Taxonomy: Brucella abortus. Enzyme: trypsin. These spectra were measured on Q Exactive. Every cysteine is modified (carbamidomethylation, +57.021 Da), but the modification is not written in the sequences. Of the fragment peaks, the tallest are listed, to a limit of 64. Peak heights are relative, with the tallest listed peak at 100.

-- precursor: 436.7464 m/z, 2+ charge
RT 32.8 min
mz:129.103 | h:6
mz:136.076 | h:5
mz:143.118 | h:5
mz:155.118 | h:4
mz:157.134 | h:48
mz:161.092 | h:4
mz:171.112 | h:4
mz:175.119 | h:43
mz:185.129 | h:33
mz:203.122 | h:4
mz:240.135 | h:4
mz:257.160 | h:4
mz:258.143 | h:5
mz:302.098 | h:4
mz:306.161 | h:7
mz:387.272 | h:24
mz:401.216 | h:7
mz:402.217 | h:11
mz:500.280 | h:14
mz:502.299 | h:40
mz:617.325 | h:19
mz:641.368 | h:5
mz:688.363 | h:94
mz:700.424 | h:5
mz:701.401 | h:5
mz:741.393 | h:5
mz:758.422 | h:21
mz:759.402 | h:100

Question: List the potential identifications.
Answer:
* IAADDIVR [0.99]

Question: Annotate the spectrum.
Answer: 759.402 [y7], 688.363 [y6], 157.134 [a2], 175.119 [y1], 502.299 [y4], 185.129 [b2], 387.272 [y3], 617.325 [y5], 741.393 [y7-H2O], 302.098 [int. ADD], 257.160 [y2-NH3]